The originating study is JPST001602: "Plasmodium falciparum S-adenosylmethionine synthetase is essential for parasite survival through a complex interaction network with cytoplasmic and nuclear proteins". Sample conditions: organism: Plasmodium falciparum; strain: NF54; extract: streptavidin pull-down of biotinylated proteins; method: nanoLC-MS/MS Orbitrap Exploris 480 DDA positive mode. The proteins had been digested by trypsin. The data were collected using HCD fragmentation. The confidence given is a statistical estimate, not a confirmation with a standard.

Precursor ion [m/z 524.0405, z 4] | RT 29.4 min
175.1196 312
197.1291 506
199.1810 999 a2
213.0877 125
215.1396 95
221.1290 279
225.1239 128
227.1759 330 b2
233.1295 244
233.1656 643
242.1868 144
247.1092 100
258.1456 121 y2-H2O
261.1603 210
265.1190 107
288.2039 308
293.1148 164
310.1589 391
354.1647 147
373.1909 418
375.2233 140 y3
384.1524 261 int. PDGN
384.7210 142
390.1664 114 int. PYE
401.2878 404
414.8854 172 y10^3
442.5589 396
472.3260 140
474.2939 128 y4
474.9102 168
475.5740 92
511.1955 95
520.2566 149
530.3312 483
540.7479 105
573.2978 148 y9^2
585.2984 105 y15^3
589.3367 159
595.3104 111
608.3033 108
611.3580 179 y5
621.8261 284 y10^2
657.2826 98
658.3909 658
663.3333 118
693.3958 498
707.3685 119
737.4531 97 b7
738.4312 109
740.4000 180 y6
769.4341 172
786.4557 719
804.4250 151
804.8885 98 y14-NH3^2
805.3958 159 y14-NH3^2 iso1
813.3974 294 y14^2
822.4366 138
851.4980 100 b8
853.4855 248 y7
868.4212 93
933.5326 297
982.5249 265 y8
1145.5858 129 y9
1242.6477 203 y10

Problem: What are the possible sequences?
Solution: LLIKPDGNPYEIEHVVEK
Probability correct: 99%

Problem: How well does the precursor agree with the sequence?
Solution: We calculate m/z 524.0374, so the error is +5.9 ppm.

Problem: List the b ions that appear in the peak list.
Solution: b2, b7 and b8.

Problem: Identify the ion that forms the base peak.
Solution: The ion at m/z 199.1810 is a2, corresponding to the first 2 residues (LL), charge 1+, minus CO.